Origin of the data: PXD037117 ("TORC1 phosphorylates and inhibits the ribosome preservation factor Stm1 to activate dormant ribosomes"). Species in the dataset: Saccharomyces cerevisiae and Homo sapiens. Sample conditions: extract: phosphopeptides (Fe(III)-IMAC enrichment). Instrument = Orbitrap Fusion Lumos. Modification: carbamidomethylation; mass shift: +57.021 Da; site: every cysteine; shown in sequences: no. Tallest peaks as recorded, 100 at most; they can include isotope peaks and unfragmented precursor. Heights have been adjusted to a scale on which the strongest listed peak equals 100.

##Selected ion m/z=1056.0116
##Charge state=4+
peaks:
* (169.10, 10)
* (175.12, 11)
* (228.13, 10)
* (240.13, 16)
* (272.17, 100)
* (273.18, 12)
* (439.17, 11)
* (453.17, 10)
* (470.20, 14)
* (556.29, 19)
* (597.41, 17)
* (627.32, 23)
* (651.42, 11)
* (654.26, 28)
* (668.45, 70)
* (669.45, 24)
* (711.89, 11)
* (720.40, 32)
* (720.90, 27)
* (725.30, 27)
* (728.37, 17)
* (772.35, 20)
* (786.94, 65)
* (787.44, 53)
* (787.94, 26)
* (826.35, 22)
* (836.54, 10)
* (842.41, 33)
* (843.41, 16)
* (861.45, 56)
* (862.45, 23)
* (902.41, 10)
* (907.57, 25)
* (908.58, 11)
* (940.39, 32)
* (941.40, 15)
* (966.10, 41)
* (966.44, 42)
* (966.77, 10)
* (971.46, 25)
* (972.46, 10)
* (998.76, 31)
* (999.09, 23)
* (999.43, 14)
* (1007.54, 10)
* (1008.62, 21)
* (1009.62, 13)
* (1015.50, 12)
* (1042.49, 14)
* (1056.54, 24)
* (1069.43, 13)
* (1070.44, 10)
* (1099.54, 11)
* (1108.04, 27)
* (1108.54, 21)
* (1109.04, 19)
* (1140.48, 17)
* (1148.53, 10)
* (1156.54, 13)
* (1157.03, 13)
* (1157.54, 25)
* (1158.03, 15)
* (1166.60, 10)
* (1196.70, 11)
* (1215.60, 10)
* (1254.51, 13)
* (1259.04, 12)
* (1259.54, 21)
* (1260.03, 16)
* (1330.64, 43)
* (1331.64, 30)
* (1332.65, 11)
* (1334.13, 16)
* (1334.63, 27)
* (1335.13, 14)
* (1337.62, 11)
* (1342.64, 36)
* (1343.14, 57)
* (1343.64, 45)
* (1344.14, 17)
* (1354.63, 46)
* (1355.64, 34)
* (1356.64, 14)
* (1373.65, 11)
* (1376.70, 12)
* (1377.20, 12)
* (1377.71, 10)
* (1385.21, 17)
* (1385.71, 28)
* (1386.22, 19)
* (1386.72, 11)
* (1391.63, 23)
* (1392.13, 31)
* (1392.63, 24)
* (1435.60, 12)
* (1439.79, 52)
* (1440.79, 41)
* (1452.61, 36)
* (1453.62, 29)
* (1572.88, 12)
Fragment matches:
mz,ion
272.17,y2+
668.45,b6+
1343.14,y26-H3PO4++ isotope
1439.79,b14+
1354.63,y13-H3PO4+
1343.64,y26-H3PO4++ 2nd isotope
1440.79,b14+ isotope
1452.61,y13+
1342.64,y26-H3PO4++
1355.64,y13-H3PO4+ isotope
842.41,y8-H3PO4+
720.40,b14++
940.39,y8+
1392.13,y26++ isotope
1453.62,y13+ isotope
654.26,y5+
1385.71,b27++ isotope
720.90,b14++ isotope
1108.04,y21-H3PO4++
725.30,y6+
971.46,y9-H3PO4+
907.57,b9+
1392.63,y26++ 2nd isotope
669.45,b6+ isotope
1391.63,y26++
627.32,y6-H3PO4+
826.35,y7+
1008.62,b10+
1108.54,y21-H3PO4++ isotope
556.29,y5-H3PO4+
1109.04,y21-H3PO4++ 2nd isotope
1386.22,b27++ 2nd isotope
728.37,y7-H3PO4+
1385.21,b27++
597.41,b5+
1140.48,y10+
1344.14,y26-H3PO4++ 3rd isotope
843.41,y8-H3PO4+ isotope
240.13,internal-APA
941.40,y8+ isotope
1042.49,y10-H3PO4+
470.20,internal-PSGNN
1356.64,y13-H3PO4+ 2nd isotope
1156.54,y11-H3PO4+
1009.62,b10+ isotope
1069.43,y9+
1254.51,y11+
273.18,y2+ isotope
1376.70,b27-NH3++
1435.60,y13-NH3+
1377.20,b27-NH3++ isotope
175.12,y1+
908.58,b9+ isotope
651.42,b6-NH3+
711.89,b14-NH3++
439.17,y3+
1386.72,b27++ 3rd isotope
1196.70,b12+
169.10,internal-AP
1070.44,y9+ isotope
836.54,b8+
228.13,internal-LN
1377.71,b27-NH3++ 2nd isotope
972.46,y9-H3PO4+ isotope
Candidate sequences:
1) KKLNLAPAATTSNEPSGNNPPTHLSLDPTNAENTASQS(+79.97)PR - secure, 98%
Modifications: phosphorylation on S38; Monoisotopic mass: 4220.0135 Da; Error: +0.9 ppm; Residues whose order the peaks leave open: K1-L5, P7-A8, T11-S12, N13-E14, P15-D27, P28-T29, S36-Q37